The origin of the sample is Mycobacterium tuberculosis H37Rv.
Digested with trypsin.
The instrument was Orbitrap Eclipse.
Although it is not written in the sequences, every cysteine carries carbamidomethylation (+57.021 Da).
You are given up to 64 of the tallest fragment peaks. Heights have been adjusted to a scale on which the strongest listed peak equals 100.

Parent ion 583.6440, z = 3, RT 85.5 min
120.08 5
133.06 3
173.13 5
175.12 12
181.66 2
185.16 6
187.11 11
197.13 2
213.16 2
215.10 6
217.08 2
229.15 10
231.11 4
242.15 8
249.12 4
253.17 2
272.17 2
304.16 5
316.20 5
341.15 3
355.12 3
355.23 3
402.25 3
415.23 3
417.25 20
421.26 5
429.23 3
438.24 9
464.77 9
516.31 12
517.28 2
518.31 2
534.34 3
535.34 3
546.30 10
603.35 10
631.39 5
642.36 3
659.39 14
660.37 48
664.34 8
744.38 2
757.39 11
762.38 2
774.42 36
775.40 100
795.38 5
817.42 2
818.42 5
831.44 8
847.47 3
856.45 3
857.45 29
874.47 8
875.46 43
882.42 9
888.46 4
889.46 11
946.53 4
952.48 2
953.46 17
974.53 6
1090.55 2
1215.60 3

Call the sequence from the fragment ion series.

Neutral mass 1747.910 Da (precursor m/z 583.6440, 3+).

Reading from the C-terminal end, the y series starts at water plus a proton (19.018):
y1 175.12: +156.10 = R
y2 304.16: +129.04 = E
y3 417.25: +113.09 = L/I
y4 516.31: +99.06 = V
y5 603.35: +87.04 = S
y6 660.37: +57.02 = G
y7 775.40: +115.03 = D
y8 874.47: +99.07 = V
y10 1090.55: +216.08 = a mass that would fit D + T, or E + S
Taking the last y ion from MH+ leaves 658.37 = an unread stretch

b series read N-terminus first; origin at a proton (1.007):
b 546.30: +545.29 = an unread stretch
b 659.39: +113.09 = L/I
b 774.42: +115.03 = D
b 875.46: +101.04 = T
b 974.53: +99.07 = V

That gives [545.29]LDTVDGSVLER; these steps do not settle the rest. Leu and Ile weigh the same, so both are written L.

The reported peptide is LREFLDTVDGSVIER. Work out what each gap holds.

Gap 545.29 -> LREF (545.296)
The peptide's calculated mass is 1747.910 Da.

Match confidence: almost certain, 99%
Assigned peaks: 175.12 (y1); 304.16 (y2); 417.25 (y3); 516.31 (y4); 603.35 (y5); 660.37 (y6); 775.40 (y7); 874.47 (y8); 1090.55 (y10); 818.42 (y14++); 546.30 (b4); 659.39 (b5); 774.42 (b6); 875.46 (b7); 438.24 (b7++); 974.53 (b8); 856.45 (y8-H2O); 253.17 (b2-NH3); 642.36 (b5-NH3); 757.39 (b6-NH3); 857.45 (b7-H2O); 429.23 (b7-H2O++); 1215.60 (b11-H2O); 518.31 (a4); 631.39 (a5); 847.47 (a7); 185.16 (VI-CO internal); 187.11 (SV internal); 213.16 (VI internal); 217.08 (DT internal); 120.08 (immonium F)
Looks chimeric with: DVASMFDGVAR/2 at m/z 584.28, with 215.10 (b2); 402.25 (y4); 517.28 (y5); 664.34 (y6); 795.38 (y7); 882.42 (y8)